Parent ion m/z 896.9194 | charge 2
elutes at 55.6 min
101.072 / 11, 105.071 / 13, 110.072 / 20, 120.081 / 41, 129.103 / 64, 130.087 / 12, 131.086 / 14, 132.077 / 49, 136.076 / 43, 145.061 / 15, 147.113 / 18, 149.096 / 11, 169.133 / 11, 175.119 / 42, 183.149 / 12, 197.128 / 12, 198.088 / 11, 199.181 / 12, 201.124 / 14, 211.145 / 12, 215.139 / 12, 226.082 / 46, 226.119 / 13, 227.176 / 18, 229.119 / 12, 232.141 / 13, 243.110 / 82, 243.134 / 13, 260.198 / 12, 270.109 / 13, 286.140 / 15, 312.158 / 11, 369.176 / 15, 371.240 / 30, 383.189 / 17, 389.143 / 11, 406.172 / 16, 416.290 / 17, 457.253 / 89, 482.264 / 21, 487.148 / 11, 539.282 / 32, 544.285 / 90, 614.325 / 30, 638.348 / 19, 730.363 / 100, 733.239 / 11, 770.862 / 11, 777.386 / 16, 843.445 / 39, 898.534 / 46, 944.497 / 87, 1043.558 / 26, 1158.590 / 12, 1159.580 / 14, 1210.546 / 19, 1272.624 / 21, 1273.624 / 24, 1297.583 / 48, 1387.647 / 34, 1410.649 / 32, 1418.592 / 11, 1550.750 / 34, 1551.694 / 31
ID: NQYDNDVTIWSPQGR (confidence 99%)
Mods: none
Precursor mass error: +3.7 ppm
Explained intensity: 50%
Bond coverage: 12 of 14
Protein match: Proteasome subunit alpha type (A0A3Q8QF33)
Residues: 4-18
Neutral mass: 1791.824 Da
Order not fixed by the main ion series: N1-Q2, P12-Q13
Peak annotations:
m/z 175.119: y1+
m/z 232.141: y2+
m/z 457.253: y4+
m/z 544.285: y5+
m/z 730.363: y6+
m/z 843.445: y7+
m/z 944.497: y8+
m/z 1043.558: y9+
m/z 1158.590: y10+
m/z 1272.624: y11+
m/z 1387.647: y12+
m/z 243.110: b2+
m/z 406.172: b3+
m/z 226.082: b2-NH3+
m/z 389.143: b3-NH3+
m/z 733.239: b6-NH3+
m/z 197.128: int(TI-H2O)
m/z 201.124: int(VT)
m/z 215.139: int(TI)
m/z 226.119: int(PQ)
m/z 101.072: immonium Q
m/z 136.076: immonium Y
m/z 1273.624: y11+ iso1

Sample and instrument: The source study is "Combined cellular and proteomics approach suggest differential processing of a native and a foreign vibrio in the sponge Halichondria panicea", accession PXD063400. Organism of origin: Halichondria panicea. Sponge cells dissociated in Ca/Mg-free seawater with EDTA, lysed in urea/Triton buffer, SP3 clean-up, reduction/alkylation, trypsin/Lys-C digestion, C18 tip desalting; label-free LC-MS/MS on Q Exactive Plus, data-dependent acquisition. Experimental condition: material: dissociated sponge cells. Enzyme used for proteolysis: trypsin. Spectra were recorded on Q Exactive Plus using HCD fragmentation.